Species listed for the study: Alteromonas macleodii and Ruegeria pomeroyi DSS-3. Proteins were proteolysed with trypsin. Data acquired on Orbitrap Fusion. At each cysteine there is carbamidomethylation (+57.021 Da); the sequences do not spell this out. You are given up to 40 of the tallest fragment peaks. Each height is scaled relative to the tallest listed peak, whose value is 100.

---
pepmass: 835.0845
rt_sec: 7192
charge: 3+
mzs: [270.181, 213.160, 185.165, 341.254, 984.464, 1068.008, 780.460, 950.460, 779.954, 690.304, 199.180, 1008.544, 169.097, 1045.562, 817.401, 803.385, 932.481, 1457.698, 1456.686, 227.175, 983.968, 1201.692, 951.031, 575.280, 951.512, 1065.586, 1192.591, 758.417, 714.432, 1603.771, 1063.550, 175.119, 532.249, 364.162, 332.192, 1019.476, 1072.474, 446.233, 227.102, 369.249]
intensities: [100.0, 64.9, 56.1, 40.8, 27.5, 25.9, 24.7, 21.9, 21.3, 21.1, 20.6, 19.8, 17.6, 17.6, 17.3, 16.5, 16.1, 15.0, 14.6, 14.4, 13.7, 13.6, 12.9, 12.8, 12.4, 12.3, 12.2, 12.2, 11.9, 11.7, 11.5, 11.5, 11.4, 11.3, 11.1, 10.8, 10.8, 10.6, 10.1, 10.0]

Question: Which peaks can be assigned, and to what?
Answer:
332.19: y3 +GQK
446.23: y4 +N
575.28: y5 +E
690.30: y6 +D
803.39: y7 +L
950.46: y8 +F
1063.55: y9 +L
1192.59: y10 +E
1456.69: y12 +TY
1603.77: y13 +F
983.97: y16^2 +PEH
1019.48: y17^2 +A
1068.01: y18^2 +P
213.16: b2 +VL
270.18: b3 +G
369.25: b4 +V
185.17: a2
341.25: a4
169.10: int. PA
227.10: int. PE
364.16: int. PEH
532.25: int. PAPEH
984.46: y16^2 iso1
1457.70: y12 iso1

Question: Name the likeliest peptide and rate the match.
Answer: VLGVPAPEHFTYELFLDENGQK
ID confidence: high, 99%

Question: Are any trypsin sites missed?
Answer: None.

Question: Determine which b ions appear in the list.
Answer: b2, b3 and b4.

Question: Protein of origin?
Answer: Lysine--tRNA ligase (lysS, Q5LW87, Ruegeria pomeroyi), residues 293 to 314.